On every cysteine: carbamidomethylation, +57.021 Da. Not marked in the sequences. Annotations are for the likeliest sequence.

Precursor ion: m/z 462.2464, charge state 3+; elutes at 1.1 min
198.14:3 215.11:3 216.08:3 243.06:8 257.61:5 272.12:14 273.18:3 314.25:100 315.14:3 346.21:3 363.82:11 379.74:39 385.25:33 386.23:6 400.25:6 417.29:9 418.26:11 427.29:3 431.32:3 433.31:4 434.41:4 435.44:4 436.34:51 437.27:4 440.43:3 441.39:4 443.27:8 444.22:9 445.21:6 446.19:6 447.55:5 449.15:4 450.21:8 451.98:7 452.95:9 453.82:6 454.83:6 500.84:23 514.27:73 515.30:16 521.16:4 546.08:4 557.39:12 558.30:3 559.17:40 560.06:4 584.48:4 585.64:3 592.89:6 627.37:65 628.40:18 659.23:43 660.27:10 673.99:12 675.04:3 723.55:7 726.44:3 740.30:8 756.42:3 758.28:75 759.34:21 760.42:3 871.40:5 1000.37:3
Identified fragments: 272.12 = y2+ +PR; 385.25 = y3+ +I; 514.27 = y4+ +E; 257.61 = y4++; 627.37 = y5+ +I; 314.25 = y5++; 726.44 = y6+ +V; 363.82 = y6++; 592.89 = y10++; 546.08 = b5+; 659.23 = b6+ +L; 758.28 = b7+ +V; 379.74 = b7++; 871.40 = b8+ +I; 436.34 = b8++; 1000.37 = b9+ +E; 500.84 = b9++; 557.39 = b10++ +I; 740.30 = b7-H2O+; 386.23 = y3+ isotope; 515.30 = y4+ isotope; 628.40 = y5+ isotope; 660.27 = b6+ isotope; 759.34 = b7+ isotope
Sequence: VTDDDLVIEIPR (secure)
Modified residues: none; Explained intensity: 73%; Cleavages seen: 7 of 11; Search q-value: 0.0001; Precursor neutral mass: 1383.717 Da

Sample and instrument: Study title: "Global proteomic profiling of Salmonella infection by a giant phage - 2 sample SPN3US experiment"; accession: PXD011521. Proteolytic enzyme: trypsin. Instrument used: LTQ Orbitrap Velos. Expect fragment mass errors of up to 0.5 m/z.